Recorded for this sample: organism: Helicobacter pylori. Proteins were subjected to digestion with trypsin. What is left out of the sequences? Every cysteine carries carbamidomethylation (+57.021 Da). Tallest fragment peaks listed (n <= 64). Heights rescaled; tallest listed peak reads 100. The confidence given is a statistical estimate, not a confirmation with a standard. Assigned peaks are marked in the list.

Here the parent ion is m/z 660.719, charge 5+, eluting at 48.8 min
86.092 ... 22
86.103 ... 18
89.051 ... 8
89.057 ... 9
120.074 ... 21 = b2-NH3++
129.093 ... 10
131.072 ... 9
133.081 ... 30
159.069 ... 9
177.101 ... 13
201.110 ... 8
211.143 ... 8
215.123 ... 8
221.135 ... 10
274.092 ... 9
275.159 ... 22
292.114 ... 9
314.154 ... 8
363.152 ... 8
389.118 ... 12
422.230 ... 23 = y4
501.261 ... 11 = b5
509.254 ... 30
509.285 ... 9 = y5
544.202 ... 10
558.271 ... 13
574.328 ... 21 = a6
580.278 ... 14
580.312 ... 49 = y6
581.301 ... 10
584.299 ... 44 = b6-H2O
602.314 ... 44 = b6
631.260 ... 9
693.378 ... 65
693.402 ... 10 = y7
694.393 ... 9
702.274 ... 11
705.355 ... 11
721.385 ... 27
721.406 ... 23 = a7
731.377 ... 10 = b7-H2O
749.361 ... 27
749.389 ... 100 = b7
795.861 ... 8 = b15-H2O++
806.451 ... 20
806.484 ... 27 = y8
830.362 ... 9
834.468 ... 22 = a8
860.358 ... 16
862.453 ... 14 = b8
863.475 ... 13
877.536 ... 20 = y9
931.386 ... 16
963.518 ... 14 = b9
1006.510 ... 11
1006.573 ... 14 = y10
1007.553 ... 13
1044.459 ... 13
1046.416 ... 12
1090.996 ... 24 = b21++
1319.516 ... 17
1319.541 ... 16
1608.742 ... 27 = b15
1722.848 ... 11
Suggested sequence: RVSSATFITGDDDKDLASADDIEALIASFGAK
How sure: 0.90
Alternatives: none close
Modifications: none; Theoretical neutral mass: 3298.6205 Da; Matched intensity: 46%; Bonds covered: 14 of 31; Protein's organism: Helicobacter pylori; Neutral mass: 3298.559 Da